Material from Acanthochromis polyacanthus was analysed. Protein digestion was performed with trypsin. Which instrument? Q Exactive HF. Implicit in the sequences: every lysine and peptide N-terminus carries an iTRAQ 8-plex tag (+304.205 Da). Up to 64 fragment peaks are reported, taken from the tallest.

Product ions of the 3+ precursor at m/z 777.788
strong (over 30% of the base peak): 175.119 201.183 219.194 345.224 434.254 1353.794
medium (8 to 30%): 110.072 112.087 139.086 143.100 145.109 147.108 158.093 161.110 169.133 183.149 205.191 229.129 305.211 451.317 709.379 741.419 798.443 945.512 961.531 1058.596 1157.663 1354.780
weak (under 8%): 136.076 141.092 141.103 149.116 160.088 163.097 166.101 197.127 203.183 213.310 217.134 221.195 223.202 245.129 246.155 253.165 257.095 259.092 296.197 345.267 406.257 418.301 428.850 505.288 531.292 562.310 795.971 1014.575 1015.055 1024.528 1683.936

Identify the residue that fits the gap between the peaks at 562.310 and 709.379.
Delta = 147.069; match: phenylalanine (F) (residue mass 147.068).

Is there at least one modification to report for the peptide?
No.

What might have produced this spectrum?
EAGFLRPVVIFGPIADVAR (prob. 99%)

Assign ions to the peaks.
175.119 [y1], 246.155 [y2], 345.224 [y3], 531.292 [y5], 741.419 [y7], 798.443 [y8], 945.512 [y9], 1058.596 [y10], 1157.663 [y11], 1353.794 [y13], 434.254 [b1], 505.288 [b2], 562.310 [b3], 709.379 [b4], 795.971 [b12^2+], 158.093 [y1-NH3], 229.129 [y2-NH3], 961.531 [b6-NH3], 406.257 [a1], 169.133 [internal PV-CO], 197.127 [internal PV], 296.197 [internal PVV], 112.087 [Imm-R-NH3], 305.211 [whole tag]

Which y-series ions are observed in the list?
y1, y2, y3, y5, y7, y8, y9, y10, y11 and y13.

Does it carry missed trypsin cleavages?
None.

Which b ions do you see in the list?
b1, b2, b3, b4 and b12.